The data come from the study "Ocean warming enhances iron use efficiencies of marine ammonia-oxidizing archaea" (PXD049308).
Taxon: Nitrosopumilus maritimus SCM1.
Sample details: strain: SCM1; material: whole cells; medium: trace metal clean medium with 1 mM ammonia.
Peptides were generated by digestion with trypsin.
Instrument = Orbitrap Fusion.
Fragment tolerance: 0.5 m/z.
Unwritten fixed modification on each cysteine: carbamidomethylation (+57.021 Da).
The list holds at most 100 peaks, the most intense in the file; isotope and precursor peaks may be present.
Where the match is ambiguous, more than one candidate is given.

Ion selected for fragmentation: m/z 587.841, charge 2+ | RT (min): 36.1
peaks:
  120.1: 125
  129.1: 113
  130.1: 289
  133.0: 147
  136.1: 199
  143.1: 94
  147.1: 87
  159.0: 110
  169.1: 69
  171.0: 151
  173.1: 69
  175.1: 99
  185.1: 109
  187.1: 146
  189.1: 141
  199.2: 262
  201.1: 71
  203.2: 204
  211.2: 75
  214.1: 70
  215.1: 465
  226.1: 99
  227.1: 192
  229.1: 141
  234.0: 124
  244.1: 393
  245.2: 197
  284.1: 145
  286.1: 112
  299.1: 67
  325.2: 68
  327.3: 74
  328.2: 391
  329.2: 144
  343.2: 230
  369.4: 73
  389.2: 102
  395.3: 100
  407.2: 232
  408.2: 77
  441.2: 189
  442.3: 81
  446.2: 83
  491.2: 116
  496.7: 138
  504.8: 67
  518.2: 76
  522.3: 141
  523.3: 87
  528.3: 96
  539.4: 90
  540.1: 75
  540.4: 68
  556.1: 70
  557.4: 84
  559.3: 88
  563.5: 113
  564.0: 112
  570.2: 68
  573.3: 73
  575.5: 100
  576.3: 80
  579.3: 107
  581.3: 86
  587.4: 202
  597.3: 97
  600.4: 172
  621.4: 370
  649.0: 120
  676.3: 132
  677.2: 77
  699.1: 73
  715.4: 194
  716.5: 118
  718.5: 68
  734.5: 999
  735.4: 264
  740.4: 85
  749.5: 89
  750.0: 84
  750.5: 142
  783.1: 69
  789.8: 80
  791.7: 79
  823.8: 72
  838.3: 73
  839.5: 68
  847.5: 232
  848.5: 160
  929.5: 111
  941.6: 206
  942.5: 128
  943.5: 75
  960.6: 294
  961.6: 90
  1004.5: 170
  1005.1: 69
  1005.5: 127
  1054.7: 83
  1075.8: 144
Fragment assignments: y1-H2O (129.1), y1-NH3 (130.1), imm Y (136.1), y1 (147.1), a2 (187.1), b2 (215.1), y2-NH3 (227.1), y2 (244.1), b3 (328.2), y3 (407.2), y3 isotope (408.2), b4 (441.2), y4 (522.3), y5 (621.4), y6 (734.5), y6 isotope (735.4), b7-H2O (750.5), y7 (847.5), y7 isotope (848.5), y8 (960.6), y8 isotope (961.6), y9 (1075.8)
Possible sequences:
  VDLLIVDYPK (prob. 99%)
Formula: C56H91N11O16; Matched intensity: 40%; Cleavages seen: 9 of 9; Protein: UspA domain-containing protein (Nmar_1300, A9A2F7); Location: 72-81; Taxon: Nitrosopumilus maritimus